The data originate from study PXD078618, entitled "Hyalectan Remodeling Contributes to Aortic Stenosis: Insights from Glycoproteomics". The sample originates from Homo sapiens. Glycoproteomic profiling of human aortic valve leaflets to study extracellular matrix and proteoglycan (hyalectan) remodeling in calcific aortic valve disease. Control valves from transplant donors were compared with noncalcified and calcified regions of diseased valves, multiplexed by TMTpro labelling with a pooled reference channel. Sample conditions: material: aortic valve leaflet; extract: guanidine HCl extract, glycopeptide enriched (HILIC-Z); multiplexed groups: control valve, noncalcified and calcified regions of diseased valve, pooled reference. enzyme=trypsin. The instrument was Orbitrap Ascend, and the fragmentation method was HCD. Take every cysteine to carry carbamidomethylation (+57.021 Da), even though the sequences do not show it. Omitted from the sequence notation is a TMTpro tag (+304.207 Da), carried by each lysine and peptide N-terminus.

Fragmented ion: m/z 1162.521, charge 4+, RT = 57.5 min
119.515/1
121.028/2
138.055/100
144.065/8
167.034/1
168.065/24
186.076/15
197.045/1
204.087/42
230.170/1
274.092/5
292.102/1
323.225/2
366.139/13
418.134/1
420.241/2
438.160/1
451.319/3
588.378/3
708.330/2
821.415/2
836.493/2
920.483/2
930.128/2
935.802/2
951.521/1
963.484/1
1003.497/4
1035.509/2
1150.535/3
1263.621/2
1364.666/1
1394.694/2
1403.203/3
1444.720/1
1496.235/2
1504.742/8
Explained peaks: 138.055: HexNAc fragment; 204.087: HexNAc; 168.065: HexNAc-2H2O; 186.076: HexNAc-H2O; 366.139: HexHexNAc; 1504.742: Y1^2+; 144.065: HexNAc fragment; 274.092: NeuAc-H2O; 1003.497: Y1^3+; 588.378: y2; 451.319: y1; 1150.535: b7; 1403.203: Y0^2+; 1035.509: b6; 920.483: b5; 1263.621: b8; 821.415: b4; 935.802: Y0^3+; 420.241: b1; 836.493: y4; 708.330: b3; 1364.666: b9; 292.102: NeuAc; 951.521: y5
ID: DQCIVDDITYNVN(HexNAc3Hex4NeuAc2)DTFHK isolated at M+2
Match confidence: highly likely
Modified residues: an N-glycan of composition HexNAc3Hex4NeuAc2 on N13; Molecular formula: C180[13C]14H304N32[15N]4O91S; Bonds covered: 12 of 17; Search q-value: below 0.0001; Source protein: Fibronectin (FN1, P02751); Protein's organism: Homo sapiens; Order not fixed by the main ion series: Q2-C3, Y10-N13, T15-F16